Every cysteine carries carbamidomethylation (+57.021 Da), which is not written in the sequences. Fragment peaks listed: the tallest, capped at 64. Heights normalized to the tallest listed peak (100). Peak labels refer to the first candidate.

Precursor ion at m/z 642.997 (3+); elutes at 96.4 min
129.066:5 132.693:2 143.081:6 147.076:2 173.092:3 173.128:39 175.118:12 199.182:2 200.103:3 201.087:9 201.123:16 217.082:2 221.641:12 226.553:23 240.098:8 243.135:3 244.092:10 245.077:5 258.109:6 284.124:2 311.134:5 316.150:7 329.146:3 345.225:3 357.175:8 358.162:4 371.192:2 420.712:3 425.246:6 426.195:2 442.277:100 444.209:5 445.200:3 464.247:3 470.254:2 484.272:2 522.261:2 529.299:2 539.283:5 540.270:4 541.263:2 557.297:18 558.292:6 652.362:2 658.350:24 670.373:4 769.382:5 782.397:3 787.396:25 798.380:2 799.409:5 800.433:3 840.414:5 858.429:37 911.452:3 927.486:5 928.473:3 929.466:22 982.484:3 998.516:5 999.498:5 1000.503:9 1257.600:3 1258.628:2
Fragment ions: 175.118 -> y1 +R, 345.225 -> y3 +AV, 442.277 -> y4 +P, 221.641 -> y4(2+), 658.350 -> y6 +TD, 787.396 -> y7 +E, 858.429 -> y8 +A, 929.466 -> y9 +A, 1000.503 -> y10 +A, 1257.600 -> y12 +EQ, 201.123 -> b2 +SL, 316.150 -> b3 +D, 444.209 -> b4 +Q, 557.297 -> b5 +L, 670.373 -> b6 +I, 799.409 -> b7 +E, 927.486 -> b8 +Q, 998.516 -> b9 +A, 425.246 -> y4-17, 769.382 -> y7-18, 840.414 -> y8-18, 420.712 -> y8-18(2+), 911.452 -> y9-18, 982.484 -> y10-18, 426.195 -> b4-18, 539.283 -> b5-18, 540.270 -> b5-17, 652.362 -> b6-18, 782.397 -> b7-17, 173.128 -> a2, 529.299 -> a5, 143.081 -> int. AA, 173.092 -> int. AE-28, 200.103 -> int. QA, 201.087 -> int. AE, 217.082 -> int. TD, 240.098 -> int. EQ-18, 243.135 -> int. IE, 244.092 -> int. DQ, 258.109 -> int. EQ, 284.124 -> int. DPA, 311.134 -> int. EQA-18, 329.146 -> int. EQA, 357.175 -> int. LDQ, 371.192 -> int. IEQ, 484.272 -> int. QLIE
Top hit: SLDQLIEQAAAETDPAVR
Reliability: 0.99
Elemental formula: C81H135N23O31; Explained intensity: 86%; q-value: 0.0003; Protein match: ABC-type dipeptide transport system, periplasmic component (Ferpe_0761, H9UBI5); Taxon: Fervidobacterium pennivorans; Observed mass: 1925.969 Da; Residues whose order the peaks leave open: S1-L2, T13-D14, A16-V17

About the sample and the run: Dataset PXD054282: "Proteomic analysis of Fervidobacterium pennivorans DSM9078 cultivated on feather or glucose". The sample was prepared from Fervidobacterium pennivorans DSM 9078. Sample conditions: strain: DSM 9078; genome: CP003260. The protease used was trypsin. Spectra were acquired on Orbitrap Exploris 480.